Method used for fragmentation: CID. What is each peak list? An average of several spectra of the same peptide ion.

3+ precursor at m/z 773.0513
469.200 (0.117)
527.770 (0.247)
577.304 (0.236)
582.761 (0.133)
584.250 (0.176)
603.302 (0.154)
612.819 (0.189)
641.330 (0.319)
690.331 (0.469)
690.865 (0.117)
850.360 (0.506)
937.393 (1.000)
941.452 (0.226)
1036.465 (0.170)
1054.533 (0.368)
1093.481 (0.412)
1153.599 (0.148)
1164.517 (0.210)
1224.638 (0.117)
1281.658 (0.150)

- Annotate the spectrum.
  {"469.200": "y8(2+)", "527.770": "b9(2+)", "577.304": "b10(2+)", "582.761": "y11(2+)", "584.250": "b5", "603.302": "y5", "612.819": "b11(2+)", "641.330": "b12(2+)", "690.331": "y6", "690.865": "b13(2+)", "850.360": "y7", "937.393": "y8", "941.452": "b8", "1036.465": "y9", "1054.533": "b9", "1093.481": "y10", "1153.599": "b10", "1164.517": "y11", "1224.638": "b11", "1281.658": "b12"}

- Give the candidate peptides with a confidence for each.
  ANNFHPIFLVAGVSC(+57.02)SDLEAR, probability 0.99

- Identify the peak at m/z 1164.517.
  The annotation at m/z 1164.517 is y11, which stands for the last 11 residues (AGVSCSDLEAR), charge 1+.

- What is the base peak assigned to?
  The identity of the m/z 937.393 peak is y8: the last 8 residues (SCSDLEAR), charge 1+.

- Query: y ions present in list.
  y5, y6, y7, y8, y9, y10 and y11.

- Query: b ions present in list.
  b5, b8, b9, b10, b11, b12 and b13.